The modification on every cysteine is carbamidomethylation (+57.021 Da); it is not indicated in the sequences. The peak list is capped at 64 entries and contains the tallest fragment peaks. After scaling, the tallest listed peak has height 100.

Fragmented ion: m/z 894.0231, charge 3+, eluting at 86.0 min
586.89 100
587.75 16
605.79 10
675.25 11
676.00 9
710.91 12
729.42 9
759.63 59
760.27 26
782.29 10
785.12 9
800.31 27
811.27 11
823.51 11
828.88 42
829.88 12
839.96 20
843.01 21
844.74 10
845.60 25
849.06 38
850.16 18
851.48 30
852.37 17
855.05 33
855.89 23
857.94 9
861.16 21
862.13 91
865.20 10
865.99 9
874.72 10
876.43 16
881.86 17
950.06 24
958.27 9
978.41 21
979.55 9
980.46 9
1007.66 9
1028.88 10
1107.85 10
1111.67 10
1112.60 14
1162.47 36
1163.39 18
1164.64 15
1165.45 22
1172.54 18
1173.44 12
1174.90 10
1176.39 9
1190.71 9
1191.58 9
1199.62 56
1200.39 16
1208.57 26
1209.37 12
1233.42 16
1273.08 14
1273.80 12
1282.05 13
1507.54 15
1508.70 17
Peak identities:
| m/z | ion |
|---|---|
| 782.29 | y7 |
| 978.41 | y9 +PV |
| 1162.47 | y11 +PS |
| 950.06 | b17++ |
| 1107.85 | b20++ +NAM |
| 1208.57 | b22++ +NS |
| 1282.05 | b23++ +F |
| 675.25 | b12-H3PO4++ |
| 710.91 | b13-H3PO4++ |
| 1199.62 | b22-H2O++ |
| 1273.08 | b23-H2O++ |
| 759.63 | b13++ or b14-H3PO4++ |
| 1233.42 | y12 or b23-H3PO4++ |
| 979.55 | y9 M+1 |
| 1163.39 | y11 M+1 |
Call: EKEPAEGNES(ph)S(ph)EAPSPVNAMNSFV (fairly confident)
Elemental formula: C105H164N28O48P2S
Explained intensity: 26%
Bonds covered: 6 of 23
Source protein: Neuronal cell adhesion molecule (Nrcam, Q810U4)
Species: Mus musculus
Precursor neutral mass: 2679.047 Da
Order not shown by the fragments: E1-A13, P14-S15, P16-V17, N18-M20, N21-S22

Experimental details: The sample was taken from Mus musculus. Experimental condition: material: hippocampus; time: 9 months of age; extract: TiO2-enriched phosphopeptides. Digestion enzyme: trypsin. Data were collected with CID fragmentation on LTQ Orbitrap Elite. Expect fragment mass errors of up to 0.5 m/z.